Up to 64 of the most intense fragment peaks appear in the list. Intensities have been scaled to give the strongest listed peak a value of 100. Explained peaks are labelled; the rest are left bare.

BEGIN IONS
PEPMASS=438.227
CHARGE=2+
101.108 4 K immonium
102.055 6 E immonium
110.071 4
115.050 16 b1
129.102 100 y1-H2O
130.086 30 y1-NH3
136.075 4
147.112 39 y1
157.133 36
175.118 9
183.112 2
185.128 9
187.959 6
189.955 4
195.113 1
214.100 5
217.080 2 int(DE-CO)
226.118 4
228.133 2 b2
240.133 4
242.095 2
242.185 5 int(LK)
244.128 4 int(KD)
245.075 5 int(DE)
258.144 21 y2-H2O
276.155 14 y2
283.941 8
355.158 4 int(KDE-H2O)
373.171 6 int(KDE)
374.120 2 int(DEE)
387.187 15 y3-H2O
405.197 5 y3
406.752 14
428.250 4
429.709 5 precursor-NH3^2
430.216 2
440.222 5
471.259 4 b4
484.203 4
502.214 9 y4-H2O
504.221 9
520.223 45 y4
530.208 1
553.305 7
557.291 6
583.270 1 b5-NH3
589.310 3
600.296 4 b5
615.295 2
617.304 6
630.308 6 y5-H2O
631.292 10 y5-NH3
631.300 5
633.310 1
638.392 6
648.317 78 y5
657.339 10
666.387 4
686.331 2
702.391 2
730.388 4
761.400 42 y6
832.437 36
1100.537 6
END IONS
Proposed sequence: (carb)-ALKDEEK [90%]
PTMs: carbamylation on the N-terminus
Elemental formula: C36H62N10O15
Share of listed intensity explained: 67%
Bond coverage: 6 of 6
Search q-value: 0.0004
Neutral mass: 874.439 Da
Order not fixed by the main ion series: none

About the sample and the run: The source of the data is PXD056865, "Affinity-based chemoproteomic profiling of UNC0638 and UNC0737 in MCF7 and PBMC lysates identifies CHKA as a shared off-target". The sample is from Homo sapiens. Affinity-based chemoproteomics was used to find protein targets of the G9a/GLP inhibitor UNC0638 and its inactive control UNC0737. A biotinylated UNC0638 analogue on streptavidin beads enriched binders from MCF7 or PBMC lysates pre-incubated with DMSO, UNC0638 or UNC0737 as competitors. Experimental condition: strain: peripheral blood mononuclear cells; material: whole cell lysate; extract: affinity pull-down on immobilised UNC0965 (biotinylated UNC0638). The proteins underwent trypsin digestion. MS used: Q Exactive. The peak lists were processed by MaxQuant, which moves fragments of known charge to their 1+ m/z.